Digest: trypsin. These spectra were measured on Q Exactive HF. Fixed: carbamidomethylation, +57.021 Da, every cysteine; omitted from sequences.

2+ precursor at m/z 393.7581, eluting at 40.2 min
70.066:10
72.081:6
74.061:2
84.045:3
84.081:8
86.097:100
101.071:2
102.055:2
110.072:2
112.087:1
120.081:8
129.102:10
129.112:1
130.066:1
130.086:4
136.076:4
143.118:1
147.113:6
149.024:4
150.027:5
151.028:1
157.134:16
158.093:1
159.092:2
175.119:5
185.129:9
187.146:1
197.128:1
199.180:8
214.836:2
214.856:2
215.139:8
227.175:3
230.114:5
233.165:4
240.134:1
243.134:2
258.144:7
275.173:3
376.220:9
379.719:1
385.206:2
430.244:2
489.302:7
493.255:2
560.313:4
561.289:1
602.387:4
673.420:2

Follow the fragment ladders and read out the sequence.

The precursor, m/z 393.7581 with charge state 2+, has neutral mass 785.502 Da.

Series: y; read from: C-terminus; start: water plus a proton (19.018):
y1 147.113: +128.095 = K
y2 275.173: +128.060 = Q
y3 376.220: +101.047 = T
y4 489.302: +113.082 = L/I
y5 602.387: +113.085 = L/I
y6 673.420: +71.033 = A
The last y ion falls 113.09 short of MH+, which corresponds to L/I

We match the spectrum to LAILTQK, calculated mass 785.501 Da. These steps cannot tell L from I.

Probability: 0.99
Labelled peaks: 74.061: imm(T) | 84.045: imm(Q-NH3) | 84.081: imm(K-NH3) | 86.097: imm(L/I) | 101.071: imm(Q) | 129.102: y1-H2O | 130.086: y1-NH3 | 147.113: y1 | 157.134: a2 | 185.129: b2 | 187.146: LT-CO internal | 197.128: LT-H2O internal | 199.180: IL-CO internal | 215.139: LT internal | 227.175: IL internal | 230.114: TQ internal | 258.144: y2-NH3 | 275.173: y2 | 376.220: y3 | 489.302: y4 | 602.387: y5 | 673.420: y6